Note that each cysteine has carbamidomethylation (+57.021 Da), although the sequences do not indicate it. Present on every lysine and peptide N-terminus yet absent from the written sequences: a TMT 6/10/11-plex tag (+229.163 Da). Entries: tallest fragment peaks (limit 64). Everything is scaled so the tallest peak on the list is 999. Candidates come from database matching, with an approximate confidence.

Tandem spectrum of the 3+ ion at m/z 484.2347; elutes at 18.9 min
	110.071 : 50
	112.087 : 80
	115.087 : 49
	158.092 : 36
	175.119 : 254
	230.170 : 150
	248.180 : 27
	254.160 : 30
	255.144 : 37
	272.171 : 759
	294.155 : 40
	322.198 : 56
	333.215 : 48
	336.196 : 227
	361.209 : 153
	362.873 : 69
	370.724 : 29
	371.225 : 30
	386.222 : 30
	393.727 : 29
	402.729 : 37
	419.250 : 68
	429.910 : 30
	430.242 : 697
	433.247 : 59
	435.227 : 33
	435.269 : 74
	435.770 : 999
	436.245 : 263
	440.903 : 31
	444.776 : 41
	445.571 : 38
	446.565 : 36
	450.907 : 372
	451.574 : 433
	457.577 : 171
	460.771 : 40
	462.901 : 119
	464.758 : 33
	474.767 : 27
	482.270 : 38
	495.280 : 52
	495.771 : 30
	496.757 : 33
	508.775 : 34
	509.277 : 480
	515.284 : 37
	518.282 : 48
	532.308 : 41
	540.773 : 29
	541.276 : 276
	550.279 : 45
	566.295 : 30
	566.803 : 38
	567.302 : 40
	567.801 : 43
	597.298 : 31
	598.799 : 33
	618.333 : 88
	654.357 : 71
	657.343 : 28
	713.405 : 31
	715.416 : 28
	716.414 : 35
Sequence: MPGRPPM[Oxidation]S[Phospho]PR - 0.99
Modified residues: oxidation on M7 and phosphorylation on S8
Mass error: -0.1 ppm
Matched intensity: 38%
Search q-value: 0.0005
Organism: Danio rerio
Peak annotations: 112.087 R-17 immonium | 158.092 y1-17 | 175.119 y1 | 230.170 intact tag | 254.160 y2-18 | 255.144 y2-17 | 272.171 y2 | 333.215 a1 | 336.196 b4(2+) | 361.209 b1 | 433.247 b6(2+) | 451.574 parent-98(3+) | 462.901 parent-64(3+) | 496.757 y9-98(2+) | 515.284 b3 | 541.276 b8-98(2+) | 654.357 b4-17

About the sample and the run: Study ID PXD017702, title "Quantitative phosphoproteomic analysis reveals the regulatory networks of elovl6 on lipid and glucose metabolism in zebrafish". The sample material stems from Danio rerio. Conditions of this sample: material: liver; extract: IMAC phosphopeptide enrichment; tmt mix: wild type and elovl6 knockout livers. The enzyme used for digestion was trypsin. MS2 spectra: HCD, acquired on Q Exactive Plus.